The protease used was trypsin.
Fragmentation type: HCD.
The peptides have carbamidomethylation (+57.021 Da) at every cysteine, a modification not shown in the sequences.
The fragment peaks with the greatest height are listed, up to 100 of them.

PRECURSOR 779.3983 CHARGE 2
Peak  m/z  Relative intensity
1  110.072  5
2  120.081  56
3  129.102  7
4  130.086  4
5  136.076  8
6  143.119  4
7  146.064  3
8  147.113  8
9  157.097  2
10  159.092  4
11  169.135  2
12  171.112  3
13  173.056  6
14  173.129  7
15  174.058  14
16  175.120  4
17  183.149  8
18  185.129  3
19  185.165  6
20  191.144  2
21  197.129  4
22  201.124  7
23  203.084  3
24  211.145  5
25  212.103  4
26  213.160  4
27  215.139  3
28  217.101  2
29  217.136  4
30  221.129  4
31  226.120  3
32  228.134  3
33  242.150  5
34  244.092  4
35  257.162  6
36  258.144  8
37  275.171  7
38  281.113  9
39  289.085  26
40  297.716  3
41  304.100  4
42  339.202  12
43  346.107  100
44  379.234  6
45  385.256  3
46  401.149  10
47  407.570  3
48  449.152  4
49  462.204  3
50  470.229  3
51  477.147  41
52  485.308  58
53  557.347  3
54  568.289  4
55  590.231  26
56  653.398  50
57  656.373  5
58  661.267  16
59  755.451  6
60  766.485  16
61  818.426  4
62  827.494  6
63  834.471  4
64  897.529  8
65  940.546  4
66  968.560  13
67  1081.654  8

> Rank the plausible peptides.
  [Acetyl]-MDGMIAMLPAPLQK (high, 99%)

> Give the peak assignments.
y(1)-H2O+ 129.102, y(1)-NH3+ 130.086, a(1)+ 146.064, y(1)+ 147.113, int(DG) 173.056, b(1)+ 174.058, int(LP-CO) 183.149, int(IA) 185.129, int(AM) 203.084, int(LP) 211.145, int(LQ) 242.150, y(2)-H2O+ 257.162, y(2)-NH3+ 258.144, y(2)+ 275.171, b(2)+ 289.085, int(PLQ) 339.202, b(3)+ 346.107, int(LPAP) 379.234, a(4)+ 449.152, b(4)+ 477.147, y(4)+ 485.308, b(5)+ 590.231, y(6)+ 653.398, b(6)+ 661.267, y(7)+ 766.485, y(8)+ 897.529, y(9)+ 968.560, y(10)+ 1081.654